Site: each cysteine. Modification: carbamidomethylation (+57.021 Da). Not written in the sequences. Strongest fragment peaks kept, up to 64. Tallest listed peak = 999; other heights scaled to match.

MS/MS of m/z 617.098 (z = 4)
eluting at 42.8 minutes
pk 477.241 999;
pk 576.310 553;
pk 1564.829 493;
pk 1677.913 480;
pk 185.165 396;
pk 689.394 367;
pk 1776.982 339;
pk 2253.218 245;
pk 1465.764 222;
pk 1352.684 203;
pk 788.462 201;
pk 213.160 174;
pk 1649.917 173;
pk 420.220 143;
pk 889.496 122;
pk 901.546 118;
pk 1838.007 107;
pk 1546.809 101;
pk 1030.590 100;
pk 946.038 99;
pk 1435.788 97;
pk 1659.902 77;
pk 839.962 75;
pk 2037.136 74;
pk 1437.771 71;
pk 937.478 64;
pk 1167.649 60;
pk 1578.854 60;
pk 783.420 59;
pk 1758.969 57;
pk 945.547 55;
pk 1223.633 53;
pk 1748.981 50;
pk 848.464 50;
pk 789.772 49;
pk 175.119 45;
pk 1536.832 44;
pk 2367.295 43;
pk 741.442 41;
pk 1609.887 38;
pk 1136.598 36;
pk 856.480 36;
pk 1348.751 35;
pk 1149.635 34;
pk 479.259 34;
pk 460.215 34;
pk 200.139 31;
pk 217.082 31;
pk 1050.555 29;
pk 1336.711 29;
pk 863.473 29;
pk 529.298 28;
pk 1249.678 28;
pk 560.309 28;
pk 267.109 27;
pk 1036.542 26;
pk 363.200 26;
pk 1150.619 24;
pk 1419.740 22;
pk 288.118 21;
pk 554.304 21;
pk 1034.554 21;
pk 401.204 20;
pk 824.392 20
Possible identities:
1) VLTDAKIDKSQVHEIVLVGGSTR 0.99
Formula: C107H185N31O35
Bonds covered: 14 of 22
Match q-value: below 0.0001
Taxon: Sordaria macrospora
Stretches of unproven order: V1-L2, T3-D4, A5-K6, I7-D8, K9-V12, S21-T22
Fragment assignments:
pk 477.241 999 "y_5";
pk 576.310 553 "y_6";
pk 1564.829 493 "b_14";
pk 1677.913 480 "b_15";
pk 185.165 396 "a_2";
pk 689.394 367 "y_7";
pk 1776.982 339 "b_16";
pk 2253.218 245 "y_21";
pk 1465.764 222 "?";
pk 1352.684 203 "?";
pk 788.462 201 "y_8";
pk 213.160 174 "b_2";
pk 1649.917 173 "a_15";
pk 420.220 143 "y_4";
pk 889.496 122 "?";
pk 901.546 118 "y_9";
pk 1838.007 107 "y_17";
pk 1546.809 101 "b_14-18";
pk 1030.590 100 "y_10";
pk 946.038 99 "?";
pk 1435.788 97 "b_13";
pk 1659.902 77 "b_15-18";
pk 839.962 75 "?";
pk 2037.136 74 "y_19";
pk 1437.771 71 "?";
pk 937.478 64 "?";
pk 1167.649 60 "y_11";
pk 1578.854 60 "?";
pk 783.420 59 "?";
pk 1758.969 57 "b_16-18";
pk 945.547 55 "?";
pk 1223.633 53 "?";
pk 1748.981 50 "a_16";
pk 848.464 50 "?";
pk 789.772 49 "?";
pk 175.119 45 "y_1";
pk 1536.832 44 "a_14";
pk 2367.295 43 "?";
pk 741.442 41 "?";
pk 1609.887 38 "y_15";
pk 1136.598 36 "?";
pk 856.480 36 "b_8";
pk 1348.751 35 "?";
pk 1149.635 34 "y_11-18";
pk 479.259 34 "internal-VHEI";
pk 460.215 34 "y_5-17";
pk 200.139 31 "internal-AK";
pk 217.082 31 "internal-TD";
pk 1050.555 29 "?";
pk 1336.711 29 "?";
pk 863.473 29 "?";
pk 529.298 28 "?";
pk 1249.678 28 "y_12-17";
pk 560.309 28 "?";
pk 267.109 27 "internal-HE";
pk 1036.542 26 "?";
pk 363.200 26 "y_3";
pk 1150.619 24 "y_11-17";
pk 1419.740 22 "?";
pk 288.118 21 "internal-TDA";
pk 554.304 21 "?";
pk 1034.554 21 "?";
pk 401.204 20 "internal-LTDA";
pk 824.392 20 "?"

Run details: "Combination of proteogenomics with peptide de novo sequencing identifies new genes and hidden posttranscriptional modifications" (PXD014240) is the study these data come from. Derived from Sordaria macrospora. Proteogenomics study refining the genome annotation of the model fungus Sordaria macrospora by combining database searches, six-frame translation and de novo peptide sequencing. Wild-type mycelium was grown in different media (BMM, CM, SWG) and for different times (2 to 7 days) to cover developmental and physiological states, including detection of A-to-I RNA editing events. Recorded for this sample: strain: R19027 (wild type); genotype: wild type; genome: PRJNA391581; material: mycelium; time: 7 days; medium: BMM liquid medium; method: trypsin digestion, pH 8. The peptides come from proteins digested with trypsin.